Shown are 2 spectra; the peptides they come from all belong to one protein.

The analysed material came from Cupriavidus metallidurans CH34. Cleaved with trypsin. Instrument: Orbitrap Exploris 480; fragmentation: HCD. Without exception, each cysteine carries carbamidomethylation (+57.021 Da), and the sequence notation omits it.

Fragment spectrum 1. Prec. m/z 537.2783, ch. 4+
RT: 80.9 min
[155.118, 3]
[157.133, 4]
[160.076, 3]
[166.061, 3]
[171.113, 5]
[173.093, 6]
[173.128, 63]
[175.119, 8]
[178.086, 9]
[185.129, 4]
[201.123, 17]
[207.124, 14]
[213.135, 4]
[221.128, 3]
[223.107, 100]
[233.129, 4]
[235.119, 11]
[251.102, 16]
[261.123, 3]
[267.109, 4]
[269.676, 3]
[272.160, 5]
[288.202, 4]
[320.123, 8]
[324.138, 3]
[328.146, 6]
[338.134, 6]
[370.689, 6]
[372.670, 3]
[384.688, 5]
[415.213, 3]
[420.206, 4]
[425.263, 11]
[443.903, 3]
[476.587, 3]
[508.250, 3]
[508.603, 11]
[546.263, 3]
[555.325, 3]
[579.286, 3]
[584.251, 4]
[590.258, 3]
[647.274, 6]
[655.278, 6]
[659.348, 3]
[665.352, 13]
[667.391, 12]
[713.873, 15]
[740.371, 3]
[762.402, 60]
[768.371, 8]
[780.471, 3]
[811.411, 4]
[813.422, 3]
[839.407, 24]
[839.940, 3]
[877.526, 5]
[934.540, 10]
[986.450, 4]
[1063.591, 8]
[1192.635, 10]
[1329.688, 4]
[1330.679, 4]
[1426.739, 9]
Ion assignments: 175.119 -> y1 +R; 288.202 -> y2 +I; 425.263 -> y3 +H; 213.135 -> y3^2+; 269.676 -> y4^2+ +L; 667.391 -> y5 +E; 780.471 -> y6 +I; 877.526 -> y7 +P; 934.540 -> y8 +G; 1063.591 -> y9 +E; 1192.635 -> y10 +E; 1329.688 -> y11 +H; 665.352 -> y11^2+; 443.903 -> y11^3+; 1426.739 -> y12 +P; 713.873 -> y12^2+; 762.402 -> y13^2+ +P; 508.603 -> y13^3+; 251.102 -> b2 +SY; 338.134 -> b3 +S; 839.940 -> y15-17^2+; 320.123 -> b3-18; 223.107 -> a2; 157.133 -> int IA-28; 173.093 -> int AT; 173.128 -> int SI-28; 185.129 -> int IA; 201.123 -> int SI; 207.124 -> int PH-28; 235.119 -> int PH; 267.109 -> int HE; 272.160 -> int SIA; 590.258 -> int PPHEE; 647.274 -> int PPHEEG; 1330.679 -> y11 iso1
Peptide matches:
1) SYSIATPPHEEGPIELHIR: very high

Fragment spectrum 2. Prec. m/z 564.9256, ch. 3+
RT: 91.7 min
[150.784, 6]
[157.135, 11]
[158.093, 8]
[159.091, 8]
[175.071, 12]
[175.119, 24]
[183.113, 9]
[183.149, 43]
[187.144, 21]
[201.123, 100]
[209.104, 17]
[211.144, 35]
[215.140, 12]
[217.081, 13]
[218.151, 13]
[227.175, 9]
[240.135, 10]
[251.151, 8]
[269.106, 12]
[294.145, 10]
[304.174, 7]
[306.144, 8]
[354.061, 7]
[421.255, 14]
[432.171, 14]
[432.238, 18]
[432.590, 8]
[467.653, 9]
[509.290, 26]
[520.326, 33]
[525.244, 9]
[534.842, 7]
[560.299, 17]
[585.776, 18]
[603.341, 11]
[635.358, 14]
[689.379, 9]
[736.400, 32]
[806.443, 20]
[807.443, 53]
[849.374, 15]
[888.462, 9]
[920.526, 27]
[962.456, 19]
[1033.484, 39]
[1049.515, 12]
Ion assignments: 175.119 -> y1 +R; 432.238 -> y3 +WA; 560.299 -> y4 +Q; 849.374 -> y6 +CE; 962.456 -> y7 +L; 1033.484 -> y8 +A; 585.776 -> y9^2+ +H; 158.093 -> y1-17; 201.123 -> a2; 432.171 -> int YMH; 159.091 -> Imm-W
Peptide matches:
1) DLYMHALCEQWAR: very high

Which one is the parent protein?
Ferredoxin:Oxidoreductase FAD/NAD(P)-binding:Oxidoreductase FAD-binding region (Rmet_2861, Q1LJE2).

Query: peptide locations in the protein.
SYSIATPPHEEGPIELHIR (149-167), DLYMHALCEQWAR (252-264).

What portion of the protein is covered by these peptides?
Residues covered: 32; residues in the protein: 351; coverage: 9%.